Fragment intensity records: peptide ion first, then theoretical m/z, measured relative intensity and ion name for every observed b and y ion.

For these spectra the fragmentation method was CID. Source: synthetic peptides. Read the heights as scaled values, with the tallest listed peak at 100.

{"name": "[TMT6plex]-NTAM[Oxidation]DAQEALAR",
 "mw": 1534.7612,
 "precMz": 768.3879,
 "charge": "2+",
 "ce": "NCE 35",
 "peaks": [[1361.66, 9, "b11"], [1290.62, 5, "b10"], [1192.56, 10, "y11"], [1177.54, 7, "b9"], [1106.50, 19, "b8"], [1091.52, 10, "y10"], [1020.48, 6, "y9"], [977.46, 5, "b7"], [873.44, 9, "y8"], [849.40, 7, "b6"], [778.36, 52, "b5"], [758.42, 100, "y7"], [687.38, 4, "y6"], [663.33, 6, "b4"], [596.78, 1, "y11^2+"], [559.32, 4, "y5"], [516.30, 14, "b3"], [445.26, 11, "b2"], [430.28, 30, "y4"], [359.24, 4, "y3"], [344.21, 12, "b1"], [246.16, 1, "y2"]]}

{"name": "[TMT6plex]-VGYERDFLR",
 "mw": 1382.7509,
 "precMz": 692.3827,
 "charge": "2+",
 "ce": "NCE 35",
 "peaks": [[1209.65, 29, "b8"], [1096.56, 5, "b7"], [1055.53, 5, "y8"], [949.49, 100, "b6"], [835.44, 5, "y6"], [834.47, 14, "b5"], [706.40, 10, "y5"], [678.37, 38, "b4"], [605.33, 24, "b8^2+"], [550.30, 29, "y4"], [549.32, 10, "b3"], [548.78, 10, "b7^2+"], [475.25, 19, "b6^2+"], [435.27, 86, "y3"], [418.22, 5, "y6^2+"], [329.24, 10, "b1"]]}

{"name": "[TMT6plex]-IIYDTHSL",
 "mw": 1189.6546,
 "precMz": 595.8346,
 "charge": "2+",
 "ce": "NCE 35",
 "peaks": [[972.54, 5, "b6"], [848.41, 2, "y7"], [835.48, 39, "b5"], [735.33, 36, "y6"], [734.43, 100, "b4"], [619.40, 2, "b3"], [572.27, 2, "y5"], [530.29, 63, "b7^2+"], [486.77, 50, "b6^2+"], [457.24, 33, "y4"], [456.34, 5, "b2"], [356.19, 4, "y3"], [343.25, 3, "b1"], [219.13, 2, "y2"]]}

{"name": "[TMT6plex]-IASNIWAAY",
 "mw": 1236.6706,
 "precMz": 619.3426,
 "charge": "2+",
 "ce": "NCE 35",
 "peaks": [[1056.60, 17, "b8"], [985.57, 83, "b7"], [914.53, 50, "b6"], [728.45, 100, "b5"], [510.23, 50, "y4"], [324.16, 17, "y3"], [253.12, 33, "y2"]]}

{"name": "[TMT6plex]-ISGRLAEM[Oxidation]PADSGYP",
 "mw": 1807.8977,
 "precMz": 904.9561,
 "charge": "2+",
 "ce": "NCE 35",
 "peaks": [[1466.66, 3, "y14"], [1386.72, 1, "b11"], [1322.60, 1, "y12"], [1103.61, 9, "b8"], [956.57, 8, "b7"], [853.34, 2, "y8"], [847.42, 100, "b14^2+"], [827.53, 3, "b6"], [765.89, 16, "b13^2+"], [756.49, 3, "b5"], [737.38, 5, "b12^2+"], [733.83, 13, "y14^2+"], [706.30, 6, "y7"], [693.87, 61, "b11^2+"], [661.81, 58, "y12^2+"], [643.41, 1, "b4"], [636.35, 3, "b10^2+"], [552.31, 2, "b8^2+"], [478.79, 2, "b7^2+"], [343.25, 1, "b1"]]}

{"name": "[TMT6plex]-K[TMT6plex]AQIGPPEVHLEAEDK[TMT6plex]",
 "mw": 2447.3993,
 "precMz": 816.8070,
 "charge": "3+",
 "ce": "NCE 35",
 "peaks": [[1549.81, 5, "y12"], [1492.78, 4, "y11"], [1395.73, 8, "y10"], [1378.85, 23, "b9"], [1298.68, 3, "y9"], [1279.78, 18, "b8"], [1169.64, 10, "y8"], [1070.57, 39, "y7"], [1053.68, 10, "b6"], [1037.07, 76, "b15^2+"], [979.56, 28, "b14^2+"], [956.63, 34, "b5"], [933.51, 58, "y6"], [931.50, 8, "y15^2+"], [915.04, 16, "b13^2+"], [899.61, 24, "b4"], [879.52, 48, "b12^2+"], [831.95, 3, "y13^2+"], [820.42, 20, "y5"], [786.52, 18, "b3"], [775.41, 14, "y12^2+"], [758.46, 100, "b10^2+"], [746.90, 25, "y11^2+"], [698.37, 4, "y10^2+"], [691.38, 58, "y4"], [689.93, 78, "b9^2+"], [658.47, 6, "b2"], [640.39, 67, "b8^2+"], [620.35, 25, "y3"], [587.43, 18, "b1"], [585.32, 11, "y8^2+"], [575.87, 3, "b7^2+"], [535.79, 24, "y7^2+"], [527.34, 18, "b6^2+"], [491.30, 23, "y2"], [478.82, 20, "b5^2+"], [450.31, 10, "b4^2+"], [393.77, 20, "b3^2+"], [376.28, 51, "y1"], [329.74, 4, "b2^2+"]]}

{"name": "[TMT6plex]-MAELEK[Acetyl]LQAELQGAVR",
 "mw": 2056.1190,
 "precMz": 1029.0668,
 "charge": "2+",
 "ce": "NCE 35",
 "peaks": [[1883.01, 13, "b15"], [1783.95, 6, "b14"], [1712.91, 5, "b13"], [1696.92, 46, "y15"], [1655.89, 14, "b12"], [1625.89, 28, "y14"], [1527.83, 13, "b11"], [1496.84, 62, "y13"], [1414.74, 37, "b10"], [1383.76, 59, "y12"], [1285.70, 28, "b9"], [1254.72, 86, "y11"], [1214.67, 53, "b8"], [1086.61, 70, "b7"], [1084.61, 82, "y10"], [973.52, 100, "b6"], [971.53, 67, "y9"], [856.96, 12, "b13^2+"], [848.97, 2, "y15^2+"], [843.47, 55, "y8"], [803.42, 67, "b5"], [772.43, 28, "y7"], [692.38, 1, "y12^2+"], [674.37, 42, "b4"], [643.39, 56, "y6"], [607.84, 2, "b8^2+"], [561.29, 69, "b3"], [530.30, 9, "y5"], [432.25, 21, "b2"], [402.25, 10, "y4"], [361.21, 20, "b1"], [345.22, 1, "y3"]]}

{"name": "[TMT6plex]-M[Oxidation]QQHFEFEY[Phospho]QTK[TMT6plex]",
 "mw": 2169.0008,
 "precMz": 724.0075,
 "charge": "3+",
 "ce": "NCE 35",
 "peaks": [[1400.63, 3, "y8"], [1253.57, 2, "y7"], [1193.56, 8, "b7"], [1124.52, 53, "y6"], [1046.49, 16, "b6"], [977.45, 21, "y5"], [917.45, 12, "b5"], [897.87, 11, "b11^2+"], [848.41, 77, "y4"], [847.35, 48, "b10^2+"], [833.38, 13, "y10^2+"], [783.32, 76, "b9^2+"], [770.38, 39, "b4"], [769.35, 23, "y9^2+"], [700.82, 37, "y8^2+"], [661.81, 100, "b8^2+"], [633.32, 26, "b3"], [627.29, 10, "y7^2+"], [605.38, 63, "y3"], [597.28, 57, "b7^2+"], [562.76, 27, "y6^2+"], [523.75, 87, "b6^2+"], [505.26, 16, "b2"], [489.23, 11, "y5^2+"], [477.32, 61, "y2"], [459.23, 39, "b5^2+"], [424.71, 2, "y4^2+"], [385.69, 36, "b4^2+"], [377.21, 21, "b1"], [376.28, 73, "y1"]]}

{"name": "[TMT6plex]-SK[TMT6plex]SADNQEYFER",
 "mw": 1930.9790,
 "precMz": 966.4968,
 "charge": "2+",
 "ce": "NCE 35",
 "peaks": [[1757.87, 21, "b11"], [1628.83, 2, "b10"], [1615.79, 2, "y11"], [1481.76, 6, "b9"], [1318.70, 24, "b8"], [1258.53, 11, "y10"], [1189.66, 5, "b7"], [1171.50, 4, "y9"], [1100.46, 5, "y8"], [1061.60, 5, "b6"], [985.44, 91, "y7"], [947.56, 100, "b5"], [879.44, 20, "b11^2+"], [871.39, 6, "y6"], [832.53, 8, "b4"], [814.92, 8, "b10^2+"], [808.40, 10, "y11^2+"], [761.49, 7, "b3"], [743.34, 6, "y5"], [741.39, 15, "b9^2+"], [674.46, 9, "b2"], [659.85, 6, "b8^2+"], [614.29, 20, "y4"], [595.33, 4, "b7^2+"], [451.23, 4, "y3"], [317.20, 1, "b1"]]}

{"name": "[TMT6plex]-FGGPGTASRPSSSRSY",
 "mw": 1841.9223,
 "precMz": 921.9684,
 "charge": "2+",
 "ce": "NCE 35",
 "peaks": [[1466.70, 2, "y15"], [1418.72, 3, "b13"], [1409.68, 1, "y14"], [1352.66, 2, "y13"], [1331.69, 3, "b12"], [1255.60, 1, "y12"], [1244.66, 3, "b11"], [1198.58, 3, "y11"], [1157.63, 3, "b10"], [1097.53, 3, "y10"], [1060.57, 41, "b9"], [1026.50, 4, "y9"], [939.46, 2, "y8"], [904.47, 88, "b8"], [831.43, 100, "b15^2+"], [817.44, 30, "b7"], [787.92, 41, "b14^2+"], [783.36, 68, "y7"], [746.40, 15, "b6"], [733.85, 10, "y15^2+"], [709.86, 6, "b13^2+"], [705.34, 7, "y14^2+"], [686.31, 3, "y6"], [676.83, 4, "y13^2+"], [666.35, 3, "b12^2+"], [645.36, 8, "b5"], [622.83, 2, "b11^2+"], [599.28, 5, "y5"], [588.33, 2, "b4"], [549.27, 1, "y10^2+"], [530.79, 5, "b9^2+"], [512.25, 4, "y4"], [491.28, 16, "b3"], [434.26, 13, "b2"], [425.21, 2, "y3"], [377.24, 13, "b1"]]}

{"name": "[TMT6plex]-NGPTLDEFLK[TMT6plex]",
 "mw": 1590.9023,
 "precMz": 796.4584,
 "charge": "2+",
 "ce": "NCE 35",
 "peaks": [[1248.70, 35, "y9"], [1216.64, 30, "b9"], [1191.68, 26, "y8"], [1103.56, 18, "b8"], [1094.63, 3, "y7"], [993.58, 11, "y6"], [956.49, 23, "b7"], [880.50, 31, "y5"], [827.45, 97, "b6"], [765.47, 100, "y4"], [712.42, 16, "b5"], [636.43, 31, "y3"], [599.34, 10, "b4"], [498.29, 2, "b3"], [489.36, 17, "y2"], [401.23, 13, "b2"], [376.28, 33, "y1"], [344.21, 22, "b1"]]}

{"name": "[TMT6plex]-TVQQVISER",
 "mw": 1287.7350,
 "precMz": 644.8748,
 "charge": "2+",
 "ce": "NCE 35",
 "peaks": [[1114.63, 57, "b8"], [985.59, 29, "b7"], [958.53, 61, "y8"], [898.56, 100, "b6"], [859.46, 49, "y7"], [785.47, 95, "b5"], [731.40, 24, "y6"], [686.40, 67, "b4"], [603.35, 18, "y5"], [558.34, 33, "b3"], [504.28, 18, "y4"], [430.29, 32, "b2"], [391.19, 18, "y3"], [331.22, 37, "b1"], [304.16, 4, "y2"]]}